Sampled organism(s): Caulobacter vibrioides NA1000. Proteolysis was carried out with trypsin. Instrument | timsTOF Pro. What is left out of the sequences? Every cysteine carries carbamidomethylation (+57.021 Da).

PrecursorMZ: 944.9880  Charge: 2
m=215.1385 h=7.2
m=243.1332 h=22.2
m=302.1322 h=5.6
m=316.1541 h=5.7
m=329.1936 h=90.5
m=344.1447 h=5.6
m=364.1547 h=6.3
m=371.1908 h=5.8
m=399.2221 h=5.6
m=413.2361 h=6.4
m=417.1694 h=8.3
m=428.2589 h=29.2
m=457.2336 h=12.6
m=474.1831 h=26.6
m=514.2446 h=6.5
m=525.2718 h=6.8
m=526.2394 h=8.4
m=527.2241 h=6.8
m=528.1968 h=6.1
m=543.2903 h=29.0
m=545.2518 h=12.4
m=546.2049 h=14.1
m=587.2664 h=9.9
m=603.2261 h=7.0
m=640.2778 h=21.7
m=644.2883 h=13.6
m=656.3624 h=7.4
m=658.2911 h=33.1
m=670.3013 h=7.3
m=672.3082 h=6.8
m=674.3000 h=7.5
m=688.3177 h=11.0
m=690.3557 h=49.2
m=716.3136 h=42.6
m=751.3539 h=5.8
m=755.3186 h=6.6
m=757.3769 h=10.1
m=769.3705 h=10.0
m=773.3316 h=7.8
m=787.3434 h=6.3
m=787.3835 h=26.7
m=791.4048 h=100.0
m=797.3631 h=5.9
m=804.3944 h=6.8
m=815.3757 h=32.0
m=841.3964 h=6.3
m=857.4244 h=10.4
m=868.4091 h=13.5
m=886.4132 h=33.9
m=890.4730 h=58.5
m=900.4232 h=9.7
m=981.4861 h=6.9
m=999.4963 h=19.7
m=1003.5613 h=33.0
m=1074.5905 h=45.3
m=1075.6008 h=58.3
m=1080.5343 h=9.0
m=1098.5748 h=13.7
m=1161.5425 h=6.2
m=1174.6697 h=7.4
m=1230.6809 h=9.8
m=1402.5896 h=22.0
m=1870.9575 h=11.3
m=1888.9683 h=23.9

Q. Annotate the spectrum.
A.
* 329.1936 = y3 +PGR
* 428.2589 = y4 +V
* 543.2903 = y5 +D
* 690.3557 = y6 +F
* 791.4048 = y7 +T
* 890.4730 = y8 +V
* 1003.5613 = y9 +L
* 1074.5905 = y10 +A
* 1230.6809 = y12 +GV
* 243.1332 = b2 +IE
* 457.2336 = b4 +VD
* 716.3136 = b7 +SDG
* 815.3757 = b8 +V
* 886.4132 = b9 +A
* 999.4963 = b10 +L
* 1098.5748 = b11 +V
* 525.2718 = y5-18
* 797.3631 = b8-18
* 868.4091 = b9-18
* 981.4861 = b10-18
* 215.1385 = a2
* 688.3177 = a7
* 787.3835 = a8
* 1888.9683 = prec
* 302.1322 = int(VDS)
* 344.1447 = int(EVD)
* 1075.6008 = y10 13C

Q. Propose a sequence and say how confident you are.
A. IEVDSDGVALVTFDVPGR
Estimated probability: 99%
Could also be: -

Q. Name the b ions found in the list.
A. b2, b4, b7, b8, b9, b10 and b11.

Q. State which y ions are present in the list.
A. y3, y4, y5, y6, y7, y8, y9, y10 and y12.

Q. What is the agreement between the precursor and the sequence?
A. The deviation from the calculated m/z of 944.9862 is +1.9 ppm.